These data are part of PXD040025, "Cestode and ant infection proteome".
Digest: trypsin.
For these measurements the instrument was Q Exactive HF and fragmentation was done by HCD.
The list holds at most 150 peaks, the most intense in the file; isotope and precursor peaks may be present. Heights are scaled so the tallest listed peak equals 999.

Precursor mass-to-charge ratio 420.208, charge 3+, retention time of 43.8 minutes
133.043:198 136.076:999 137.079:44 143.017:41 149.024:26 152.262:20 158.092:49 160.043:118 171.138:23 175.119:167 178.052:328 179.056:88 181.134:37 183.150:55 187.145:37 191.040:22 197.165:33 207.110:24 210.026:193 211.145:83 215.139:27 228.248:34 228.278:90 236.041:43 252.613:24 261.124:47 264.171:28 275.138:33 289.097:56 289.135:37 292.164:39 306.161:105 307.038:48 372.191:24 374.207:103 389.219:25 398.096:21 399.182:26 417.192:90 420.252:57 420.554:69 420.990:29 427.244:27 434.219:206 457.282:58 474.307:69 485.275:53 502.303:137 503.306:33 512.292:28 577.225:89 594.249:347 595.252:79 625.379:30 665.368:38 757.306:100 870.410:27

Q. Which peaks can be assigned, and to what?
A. 133.043: immonium C(cam) | 136.076: immonium Y | 137.079: immonium Y 13C | 158.092: y1-NH3 | 175.119: y1 | 183.150: internal PL-CO | 211.145: internal PL | 261.124: internal YP | 264.171: a2 | 275.138: b2-NH3 | 289.097: internal C[Carbamidomethyl]Q | 289.135: y2-NH3 | 292.164: b2 | 306.161: y2 | 372.191: b3-NH3 | 374.207: internal YPL | 389.219: b3 | 417.192: y3-NH3 | 434.219: y3 | 474.307: a4 | 485.275: b4-NH3 | 502.303: b4 | 503.306: b4 13C | 577.225: y4-NH3 | 594.249: y4 | 595.252: y4 13C | 665.368: b5 | 757.306: y5 | 870.410: y6

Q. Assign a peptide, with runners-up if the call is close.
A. KYPLYC[Carbamidomethyl]QMR
Estimated confidence: 0.99
Next best: n/a